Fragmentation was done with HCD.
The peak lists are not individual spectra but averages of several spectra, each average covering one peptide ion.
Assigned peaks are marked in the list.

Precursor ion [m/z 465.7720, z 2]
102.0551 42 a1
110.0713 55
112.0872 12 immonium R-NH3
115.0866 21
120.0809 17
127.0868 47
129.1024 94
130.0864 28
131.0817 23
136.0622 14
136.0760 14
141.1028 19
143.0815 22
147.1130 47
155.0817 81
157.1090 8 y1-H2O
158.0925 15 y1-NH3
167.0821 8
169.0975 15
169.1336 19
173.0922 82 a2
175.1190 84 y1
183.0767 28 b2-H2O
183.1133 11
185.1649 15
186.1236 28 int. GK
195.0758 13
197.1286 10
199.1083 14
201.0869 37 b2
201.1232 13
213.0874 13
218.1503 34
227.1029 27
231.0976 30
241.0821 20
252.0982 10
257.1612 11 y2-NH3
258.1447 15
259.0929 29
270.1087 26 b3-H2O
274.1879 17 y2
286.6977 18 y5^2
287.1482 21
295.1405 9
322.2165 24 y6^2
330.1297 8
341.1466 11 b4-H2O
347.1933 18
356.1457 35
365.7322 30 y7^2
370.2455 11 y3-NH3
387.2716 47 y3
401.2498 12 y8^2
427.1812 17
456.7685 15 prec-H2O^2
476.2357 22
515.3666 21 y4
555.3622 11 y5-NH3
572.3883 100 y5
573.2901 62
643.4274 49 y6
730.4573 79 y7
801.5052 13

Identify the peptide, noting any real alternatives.
EASAGKLVR
Est. probability: 0.99

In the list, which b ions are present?
b2.

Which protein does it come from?
Large ribosomal subunit protein uL10 (rplJ, P0A7J3), residues 145 to 153.

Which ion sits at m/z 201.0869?
The annotation at m/z 201.0869 is b2, which stands for the first 2 residues (EA), charge 1+.